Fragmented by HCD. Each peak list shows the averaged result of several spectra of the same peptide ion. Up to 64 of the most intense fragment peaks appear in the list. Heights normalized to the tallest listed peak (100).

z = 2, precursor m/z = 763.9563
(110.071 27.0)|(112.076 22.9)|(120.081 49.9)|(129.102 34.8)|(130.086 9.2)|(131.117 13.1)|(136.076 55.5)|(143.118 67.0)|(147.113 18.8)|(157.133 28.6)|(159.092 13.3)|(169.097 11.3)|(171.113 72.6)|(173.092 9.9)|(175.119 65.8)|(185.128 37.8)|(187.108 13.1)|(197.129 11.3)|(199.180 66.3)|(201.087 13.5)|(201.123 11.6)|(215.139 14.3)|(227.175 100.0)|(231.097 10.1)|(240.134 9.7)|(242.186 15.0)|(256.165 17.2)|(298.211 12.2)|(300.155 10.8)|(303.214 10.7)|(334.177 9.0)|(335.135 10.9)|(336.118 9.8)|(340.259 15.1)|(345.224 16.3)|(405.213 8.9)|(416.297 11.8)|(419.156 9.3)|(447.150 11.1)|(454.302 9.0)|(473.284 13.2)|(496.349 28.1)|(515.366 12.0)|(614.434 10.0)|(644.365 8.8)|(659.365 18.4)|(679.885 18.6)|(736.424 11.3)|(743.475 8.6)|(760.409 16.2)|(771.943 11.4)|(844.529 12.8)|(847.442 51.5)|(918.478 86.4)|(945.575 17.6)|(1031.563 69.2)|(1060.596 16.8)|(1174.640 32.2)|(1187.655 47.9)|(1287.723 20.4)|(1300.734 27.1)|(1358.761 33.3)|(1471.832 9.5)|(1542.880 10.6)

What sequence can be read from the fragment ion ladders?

The 2+ precursor ion, m/z 763.9563, has neutral mass 1525.898 Da.

The y series goes from the C-terminus, and its starting value is water plus a proton (19.018):
y1 175.119: +156.101 = R
y3 345.224: +170.105 = a gap consistent with A + V, or G + L/I
y4 473.284: +128.060 = Q
y5 659.365: +186.081 = W
y6 760.409: +101.044 = T
y7 847.442: +87.033 = S
y8 918.478: +71.036 = A
y9 1031.563: +113.085 = L/I
y? 1187.655: +156.092 = a gap consistent with R, or G + V
y? 1300.734: +113.079 = L/I
Spacing between the final y ion and MH+: 226.17 = possibly L/I + L/I

Starting from a proton (1.007), the b series reads from the N-terminus:
b2 227.175: +226.168 = possibly L/I + L/I
b3 340.259: +113.084 = L/I
b? 496.349: +156.090 = a gap consistent with R, or G + V

Putting the steps together: (226.168 Da)L(156.090 Da)LASTWQ(170.105 Da)R. This is not a full sequence. L stands for leucine or isoleucine, which have the same mass.

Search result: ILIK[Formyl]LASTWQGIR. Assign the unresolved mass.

Gap 226.168 -> IL (226.168)
Gap 156.090 -> K[Formyl] (156.090)
Gap 170.105 -> GI (170.106)
Its calculated mass is 1525.898 Da, and the precursor gives 1525.898.

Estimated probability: 99%
Ions assigned:
* 143.118 = internal GI-CO
* 157.133 = internal LA-CO
* 159.092 = immonium W
* 171.113 = internal GI
* 175.119 = y1
* 185.128 = internal LA
* 199.180 = a2
* 227.175 = b2
* 340.259 = b3
* 345.224 = y3
* 454.302 = internal IK[Formyl]LA
* 473.284 = y4
* 496.349 = b4
* 659.365 = y5
* 760.409 = y6
* 847.442 = y7
* 918.478 = y8
* 1031.563 = y9
* 1187.655 = y10
* 1300.734 = y11